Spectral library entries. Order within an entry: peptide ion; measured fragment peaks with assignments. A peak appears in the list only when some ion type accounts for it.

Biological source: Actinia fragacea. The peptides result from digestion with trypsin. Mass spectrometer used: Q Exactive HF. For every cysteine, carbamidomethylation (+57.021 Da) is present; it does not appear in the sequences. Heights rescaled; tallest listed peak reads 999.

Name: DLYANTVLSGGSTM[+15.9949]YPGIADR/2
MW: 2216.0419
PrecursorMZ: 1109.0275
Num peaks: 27
136.075 473 imm(Y)
175.118 327 y1
201.122 172 a2
229.118 161 b2
287.134 117 int ANT
290.144 123 y2
361.182 310 y3
392.180 386 b3
463.217 220 b4
628.339 999 y6
660.293 347 b6-18
678.306 284 b6
759.366 310 b7-18
760.350 215 b7-17
777.376 106 b7
791.400 285 y7
873.435 169 b8-17
938.435 107 y8
1176.554 269 y12-64
1183.530 114 y11
1184.533 115 y11 iso1
1240.558 755 y12
1263.588 620 y13-64
1327.589 957 y13
1376.672 602 y14-64
1440.673 960 y14
1539.736 237 y15
Conf.: confident, 99%

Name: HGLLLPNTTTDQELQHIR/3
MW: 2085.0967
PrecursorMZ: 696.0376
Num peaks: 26
101.071 143 imm(Q)
110.071 540 imm(H)
175.118 238 y1
195.087 295 b2
212.102 200 int PN
284.195 114 int GLL
288.201 154 y2
290.160 112 b3-18
308.170 233 b3
421.254 423 b4
425.260 265 y3
506.344 153 a5
534.337 999 b5
553.319 205 y4
570.292 97 y9^2
666.402 280 y5
745.430 181 b7
768.377 122 y13-17^2
776.886 197 y13^2
795.443 276 y6
906.478 131 y7-17
923.501 285 y7
1038.529 345 y8
1139.575 378 y9
1240.625 176 y10
1552.763 94 y13
Conf.: confident, 99%